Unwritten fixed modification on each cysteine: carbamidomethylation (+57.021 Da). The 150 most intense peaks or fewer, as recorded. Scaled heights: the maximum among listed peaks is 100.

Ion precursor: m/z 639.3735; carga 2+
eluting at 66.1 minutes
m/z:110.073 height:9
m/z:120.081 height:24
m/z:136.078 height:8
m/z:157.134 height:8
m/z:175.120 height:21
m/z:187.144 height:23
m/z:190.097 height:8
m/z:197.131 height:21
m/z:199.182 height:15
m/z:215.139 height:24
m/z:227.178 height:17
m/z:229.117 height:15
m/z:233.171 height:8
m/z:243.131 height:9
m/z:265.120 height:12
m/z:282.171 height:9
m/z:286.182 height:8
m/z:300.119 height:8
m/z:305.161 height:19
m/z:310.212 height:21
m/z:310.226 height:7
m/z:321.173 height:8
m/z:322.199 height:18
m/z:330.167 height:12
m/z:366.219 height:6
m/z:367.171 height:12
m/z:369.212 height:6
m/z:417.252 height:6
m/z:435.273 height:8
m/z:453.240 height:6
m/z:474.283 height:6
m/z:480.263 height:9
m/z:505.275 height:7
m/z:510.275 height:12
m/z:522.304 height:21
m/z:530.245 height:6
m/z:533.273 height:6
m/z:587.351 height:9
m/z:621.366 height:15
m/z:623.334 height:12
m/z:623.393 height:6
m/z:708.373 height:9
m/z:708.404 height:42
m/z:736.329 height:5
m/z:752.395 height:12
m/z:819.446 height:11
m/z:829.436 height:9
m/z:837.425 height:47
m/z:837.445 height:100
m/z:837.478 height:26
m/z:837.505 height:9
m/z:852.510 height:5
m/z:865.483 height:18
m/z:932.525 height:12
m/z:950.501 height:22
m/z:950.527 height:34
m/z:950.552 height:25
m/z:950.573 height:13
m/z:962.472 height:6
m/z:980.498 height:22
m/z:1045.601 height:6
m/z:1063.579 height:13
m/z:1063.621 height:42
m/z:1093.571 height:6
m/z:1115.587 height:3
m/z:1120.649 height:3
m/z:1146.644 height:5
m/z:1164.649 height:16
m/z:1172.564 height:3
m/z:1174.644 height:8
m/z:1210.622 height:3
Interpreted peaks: y1 (175.120) | y3 (435.273) | y4 (522.304) | y5 (621.366) | y6 (708.404) | y7 (837.445) | y8 (950.527) | y9 (1063.621) | y10 (1164.649) | b2 (215.139) | y2-17 (305.161) | y4-17 (505.275) | y7-18 (819.446) | y8-18 (932.525) | y9-18 (1045.601) | y10-18 (1146.644) | b2-18 (197.131) | b3-18 (310.212) | a2 (187.144) | IES internal (330.167) | imm. F (120.081)
Best hit: LTLIESVSLFR
Chance of being right: 99%
Elemental formula: C59H100N14O17; Calculated monoisotopic mass: 1276.7391 Da; Matched intensity: 47%; Bonds covered: 9 of 10; Protein: Dynein, axonemal, heavy chain 10 (Dnah10, D3YYQ8); Precursor neutral mass: 1276.732 Da

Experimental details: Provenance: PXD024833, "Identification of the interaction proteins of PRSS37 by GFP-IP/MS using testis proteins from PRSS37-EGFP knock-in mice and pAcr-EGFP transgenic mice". Sample species: Mus musculus. The sample: material: testis; genotype: PRSS37-EGFP knock-in heterozygous; extract: anti-GFP immunoprecipitation. Cleavage enzyme: trypsin. Run on TripleTOF 5600.